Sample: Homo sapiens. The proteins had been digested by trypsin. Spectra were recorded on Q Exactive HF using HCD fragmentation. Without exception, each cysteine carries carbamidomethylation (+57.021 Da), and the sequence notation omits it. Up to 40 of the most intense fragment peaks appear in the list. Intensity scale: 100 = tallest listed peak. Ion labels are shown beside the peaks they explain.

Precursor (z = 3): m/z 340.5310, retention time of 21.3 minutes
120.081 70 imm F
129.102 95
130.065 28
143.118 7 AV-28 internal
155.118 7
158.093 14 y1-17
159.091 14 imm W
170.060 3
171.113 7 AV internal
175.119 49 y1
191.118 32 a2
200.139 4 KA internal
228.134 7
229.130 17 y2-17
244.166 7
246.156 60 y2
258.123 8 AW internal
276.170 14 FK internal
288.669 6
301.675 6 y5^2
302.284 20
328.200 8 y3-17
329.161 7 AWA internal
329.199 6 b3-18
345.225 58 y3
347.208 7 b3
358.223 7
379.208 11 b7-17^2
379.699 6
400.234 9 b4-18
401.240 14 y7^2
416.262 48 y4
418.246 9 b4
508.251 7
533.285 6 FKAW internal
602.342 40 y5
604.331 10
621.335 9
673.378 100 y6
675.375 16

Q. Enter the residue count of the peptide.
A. 9 residues.

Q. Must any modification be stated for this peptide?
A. None to report.

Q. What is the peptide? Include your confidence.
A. AFKAWAVAR - very high

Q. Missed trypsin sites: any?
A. Total missed: 1 (after K3).

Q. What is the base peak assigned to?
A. The ion observed at m/z 673.378 is y6. It represents the last 6 residues (AWAVAR), charge 1+.

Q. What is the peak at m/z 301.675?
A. m/z 301.675 represents y5^2, namely the last 5 residues (WAVAR), charge 2+.

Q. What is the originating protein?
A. Albumin (ALB, P02768), residues 234 to 242.